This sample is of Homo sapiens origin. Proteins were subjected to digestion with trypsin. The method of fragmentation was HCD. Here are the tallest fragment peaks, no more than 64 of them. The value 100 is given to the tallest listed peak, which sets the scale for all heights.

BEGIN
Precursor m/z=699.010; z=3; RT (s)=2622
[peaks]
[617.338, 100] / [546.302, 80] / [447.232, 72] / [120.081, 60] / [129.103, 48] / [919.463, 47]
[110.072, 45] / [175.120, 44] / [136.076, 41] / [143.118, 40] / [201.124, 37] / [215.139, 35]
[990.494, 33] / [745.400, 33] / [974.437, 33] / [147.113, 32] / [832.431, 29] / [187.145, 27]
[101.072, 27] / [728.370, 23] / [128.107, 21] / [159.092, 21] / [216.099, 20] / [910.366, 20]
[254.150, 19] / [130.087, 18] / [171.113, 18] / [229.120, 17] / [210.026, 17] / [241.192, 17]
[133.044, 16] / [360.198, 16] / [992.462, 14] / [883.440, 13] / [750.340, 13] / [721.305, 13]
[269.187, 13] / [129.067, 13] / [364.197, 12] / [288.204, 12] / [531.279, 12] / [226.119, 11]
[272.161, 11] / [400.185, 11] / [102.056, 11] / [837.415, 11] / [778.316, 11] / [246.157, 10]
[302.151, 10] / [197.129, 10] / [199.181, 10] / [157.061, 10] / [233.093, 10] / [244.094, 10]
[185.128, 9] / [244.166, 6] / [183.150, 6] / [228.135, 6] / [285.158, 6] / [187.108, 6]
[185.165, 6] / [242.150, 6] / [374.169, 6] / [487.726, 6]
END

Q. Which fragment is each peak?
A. y1 = 175.120 | y2 = 246.157 | y3 = 360.198 | y4 = 447.232 | y5 = 546.302 | y6 = 617.338 | y7 = 745.400 | y8 = 832.431 | y9 = 919.463 | y10 = 990.494 | b6 = 721.305 | b7 = 778.316 | b9 = 992.462 | y7-NH3 = 728.370 | y7-H2O++ = 364.197 | b9-H2O = 974.437 | a1 = 129.103 | int. GI-CO = 143.118 | int. GI = 171.113 | int. LA = 185.128 | int. VS = 187.108 | int. IT-CO = 187.145 | int. IT-H2O = 197.129 | int. IT = 215.139 | int. SQ = 216.099 | int. GIT-H2O = 254.150 | int. GIT = 272.161 | int. ASSQ = 374.169 | imm(Q) = 101.072 | imm(F) = 120.081

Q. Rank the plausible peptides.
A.
1. [Carbamyl]-LGNDFMGITLASSQAVSNAR	very strong, 99%

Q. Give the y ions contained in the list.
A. y1, y2, y3, y4, y5, y6, y7, y8, y9 and y10.